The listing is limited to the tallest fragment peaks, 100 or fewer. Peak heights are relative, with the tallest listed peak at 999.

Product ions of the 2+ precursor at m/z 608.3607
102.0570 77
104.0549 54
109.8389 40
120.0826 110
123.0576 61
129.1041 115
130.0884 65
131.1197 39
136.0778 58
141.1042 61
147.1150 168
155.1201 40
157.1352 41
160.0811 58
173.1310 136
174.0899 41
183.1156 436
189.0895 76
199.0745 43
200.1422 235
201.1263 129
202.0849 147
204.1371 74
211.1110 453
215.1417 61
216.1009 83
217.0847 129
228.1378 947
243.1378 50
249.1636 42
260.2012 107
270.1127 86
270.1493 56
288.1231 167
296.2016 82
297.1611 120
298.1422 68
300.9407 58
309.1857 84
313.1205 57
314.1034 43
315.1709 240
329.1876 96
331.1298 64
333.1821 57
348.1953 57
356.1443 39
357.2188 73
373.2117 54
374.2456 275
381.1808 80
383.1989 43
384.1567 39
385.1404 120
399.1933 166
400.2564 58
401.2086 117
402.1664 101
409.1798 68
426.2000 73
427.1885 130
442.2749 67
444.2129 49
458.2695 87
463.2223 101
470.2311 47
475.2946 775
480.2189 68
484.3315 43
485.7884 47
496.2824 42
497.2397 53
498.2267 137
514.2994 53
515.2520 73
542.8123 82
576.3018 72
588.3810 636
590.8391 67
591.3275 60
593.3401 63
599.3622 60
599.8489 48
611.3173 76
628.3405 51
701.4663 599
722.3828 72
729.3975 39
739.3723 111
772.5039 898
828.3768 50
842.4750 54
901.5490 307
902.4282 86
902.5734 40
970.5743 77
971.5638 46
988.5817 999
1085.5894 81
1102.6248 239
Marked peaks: y1 +K (147.1150); y2 +L (260.2012); y3 +N (374.2456); y4 +T (475.2946); y5 +I (588.3810); y6 +L (701.4663); y7 +A (772.5039); y8 +E (901.5490); y9 +S (988.5817); y10 +N (1102.6248); b2 +LN (228.1378); b3 +S (315.1709); b4 +E (444.2129); b5 +A (515.2520); b6 +L (628.3405); b8 +IT (842.4750); y1-H2O (129.1041); y1-NH3 (130.0884); y3-NH3 (357.2188); y4-NH3 (458.2695); y8-H2O++ (442.2749); y9-H2O (970.5743); y9-NH3 (971.5638); y9-H2O++ (485.7884); y10-H2O++ (542.8123); b2-NH3 (211.1110); b3-H2O (297.1611); b3-NH3 (298.1422); b4-H2O (426.2000); b4-NH3 (427.1885); b5-H2O (497.2397); b5-NH3 (498.2267); b6-NH3 (611.3173); a2 (200.1422); precursor-NH3++ (599.8489); int. NS-CO (174.0899); int. SE-CO (189.0895); int. SE-H2O (199.0745); int. NS (202.0849); int. IT (215.1417); int. TN (216.1009); int. SE (217.0847); int. SEA-H2O (270.1127); int. SEA (288.1231); int. NSE-H2O (313.1205); int. ITN (329.1876); int. NSE (331.1298); int. SEAL (401.2086); int. NSEA (402.1664); imm. E (102.0570)
Call: LNSEALITNLK
Estimated confidence: near certain
Elemental formula: C53H94N14O18
Calculated monoisotopic mass: 1214.6871 Da
Precursor mass error: +16.3 ppm
Backbone bonds with an ion: 10 of 10
Organism: Brochothrix thermosphacta

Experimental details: Sample details: material: bacterial cells; medium: meat simulation medium; time: exponential growth phase. Enzymatic digestion was performed using trypsin. Note that the data were acquired on Q Exactive HF-X with HCD fragmentation.